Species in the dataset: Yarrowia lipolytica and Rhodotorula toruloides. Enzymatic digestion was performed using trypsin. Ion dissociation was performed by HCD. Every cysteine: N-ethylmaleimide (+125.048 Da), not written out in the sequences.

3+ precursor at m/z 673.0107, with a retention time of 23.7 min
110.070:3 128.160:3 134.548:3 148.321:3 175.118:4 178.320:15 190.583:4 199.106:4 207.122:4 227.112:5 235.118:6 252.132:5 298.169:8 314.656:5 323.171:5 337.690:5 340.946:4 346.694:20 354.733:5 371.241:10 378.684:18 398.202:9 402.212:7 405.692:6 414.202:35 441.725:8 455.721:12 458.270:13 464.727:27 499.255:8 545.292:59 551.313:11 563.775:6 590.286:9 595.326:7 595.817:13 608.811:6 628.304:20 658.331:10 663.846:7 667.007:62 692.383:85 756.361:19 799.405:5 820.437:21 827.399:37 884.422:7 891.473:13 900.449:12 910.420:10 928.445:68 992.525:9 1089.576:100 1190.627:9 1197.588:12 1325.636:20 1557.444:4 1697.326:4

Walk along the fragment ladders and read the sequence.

Precursor at m/z 673.0107 and 3+, hence neutral mass 2016.010 Da.

The y series goes from the C-terminus, and its starting value is water plus a proton (19.018):
y1 175.118: +156.100 = R
y3 371.241: +196.123 = a mass that would fit P + V
y4 458.270: +87.029 = S
y5 595.326: +137.056 = H
y6 692.383: +97.057 = P
y7 820.437: +128.054 = Q
y8 891.473: +71.036 = A
y9 992.525: +101.052 = T
y10 1089.576: +97.051 = P
y11 1190.627: +101.051 = T
Mass difference, last y ion to MH+: 826.39 = a stretch that the mass alone does not identify

b fragments, read from the N-terminus, starting with one proton (1.007):
b? 499.255: +498.248 = a stretch that the mass alone does not identify
b? 628.304: +129.049 = E
b? 756.361: +128.057 = Q
b? 827.399: +71.038 = A
b? 928.445: +101.046 = T
b? 1197.588: +269.143 = a stretch that the mass alone does not identify
b? 1325.636: +128.048 = Q

Putting the steps together: {498.248}EQATPTAQPHS{196.123}R. This is not a full sequence.

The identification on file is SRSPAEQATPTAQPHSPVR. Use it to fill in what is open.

SRSPA weighs 498.255, for the gap of 498.248.
PV weighs 196.121, for the gap of 196.123.
Calculated mass 2016.014 Da; observed 2016.010 Da.

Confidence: near certain
Annotation: 175.118 (y1), 371.241 (y3), 458.270 (y4), 595.326 (y5), 298.169 (y5(2+)), 692.383 (y6), 346.694 (y6(2+)), 820.437 (y7), 891.473 (y8), 992.525 (y9), 1089.576 (y10), 545.292 (y10(2+)), 1190.627 (y11), 595.817 (y11(2+)), 499.255 (b5), 628.304 (b6), 314.656 (b6(2+)), 756.361 (b7), 378.684 (b7(2+)), 827.399 (b8), 414.202 (b8(2+)), 928.445 (b9), 464.727 (b9(2+)), 563.775 (b11(2+)), 1197.588 (b12), 1325.636 (b13), 337.690 (y6-H2O(2+)), 402.212 (y7-NH3(2+)), 227.112 (b2-NH3), 405.692 (b8-NH3(2+)), 455.721 (b9-H2O(2+)), 590.286 (b12-H2O(2+)), 799.405 (a8), 900.449 (a9), 667.007 (precursor-H2O(3+)), 199.106 (int(TP)), 207.122 (int(PH-CO)), 235.118 (int(PH)), 398.202 (int(QATP)), 110.070 (H immonium)